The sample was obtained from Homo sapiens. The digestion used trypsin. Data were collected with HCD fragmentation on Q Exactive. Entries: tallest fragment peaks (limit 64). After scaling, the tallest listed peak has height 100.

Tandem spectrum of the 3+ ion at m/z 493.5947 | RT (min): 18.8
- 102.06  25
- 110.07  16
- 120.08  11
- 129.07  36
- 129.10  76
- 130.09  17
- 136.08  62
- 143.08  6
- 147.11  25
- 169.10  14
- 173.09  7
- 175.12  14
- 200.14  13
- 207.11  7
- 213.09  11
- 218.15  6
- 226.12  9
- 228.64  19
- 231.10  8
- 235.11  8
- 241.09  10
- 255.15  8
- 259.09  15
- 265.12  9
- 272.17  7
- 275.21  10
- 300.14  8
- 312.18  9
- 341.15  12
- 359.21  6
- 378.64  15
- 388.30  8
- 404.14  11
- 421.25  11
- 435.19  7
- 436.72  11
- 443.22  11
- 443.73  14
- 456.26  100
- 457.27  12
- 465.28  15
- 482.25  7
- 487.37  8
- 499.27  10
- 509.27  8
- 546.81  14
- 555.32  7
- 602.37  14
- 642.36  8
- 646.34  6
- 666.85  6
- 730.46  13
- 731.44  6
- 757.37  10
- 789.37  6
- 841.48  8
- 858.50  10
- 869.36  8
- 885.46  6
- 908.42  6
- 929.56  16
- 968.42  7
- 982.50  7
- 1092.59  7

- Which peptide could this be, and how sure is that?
  GAEEYAQQDVLKK, 0.99

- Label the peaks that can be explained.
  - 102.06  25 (immonium E)
- 110.07  16 (none)
- 120.08  11 (none)
- 129.07  36 (b_2)
- 129.10  76 (y_1-H2O)
- 130.09  17 (y_1-NH3)
- 136.08  62 (immonium Y)
- 143.08  6 (none)
- 147.11  25 (y_1)
- 169.10  14 (none)
- 173.09  7 (none)
- 175.12  14 (none)
- 200.14  13 (none)
- 207.11  7 (none)
- 213.09  11 (none)
- 218.15  6 (none)
- 226.12  9 (none)
- 228.64  19 (none)
- 231.10  8 (none)
- 235.11  8 (none)
- 241.09  10 (none)
- 255.15  8 (none)
- 259.09  15 (none)
- 265.12  9 (none)
- 272.17  7 (none)
- 275.21  10 (y_2)
- 300.14  8 (none)
- 312.18  9 (none)
- 341.15  12 (none)
- 359.21  6 (none)
- 378.64  15 (none)
- 388.30  8 (y_3)
- 404.14  11 (none)
- 421.25  11 (y_7-NH3(2+))
- 435.19  7 (none)
- 436.72  11 (none)
- 443.22  11 (none)
- 443.73  14 (none)
- 456.26  100 (y_8-H2O(2+))
- 457.27  12 (none)
- 465.28  15 (y_8(2+))
- 482.25  7 (none)
- 487.37  8 (y_4)
- 499.27  10 (none)
- 509.27  8 (none)
- 546.81  14 (y_9(2+))
- 555.32  7 (none)
- 602.37  14 (none)
- 642.36  8 (none)
- 646.34  6 (none)
- 666.85  6 (y_11-H2O(2+))
- 730.46  13 (y_6)
- 731.44  6 (none)
- 757.37  10 (none)
- 789.37  6 (none)
- 841.48  8 (y_7-NH3)
- 858.50  10 (y_7)
- 869.36  8 (none)
- 885.46  6 (none)
- 908.42  6 (none)
- 929.56  16 (y_8)
- 968.42  7 (none)
- 982.50  7 (none)
- 1092.59  7 (y_9)

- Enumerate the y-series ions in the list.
  y1, y2, y3, y4, y6, y7, y8 and y9.

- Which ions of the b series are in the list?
  b2.

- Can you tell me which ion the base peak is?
  That's y_8-H2O(2+) at m/z 456.26, in other words the last 8 residues (AQQDVLKK), charge 2+ after loss of water.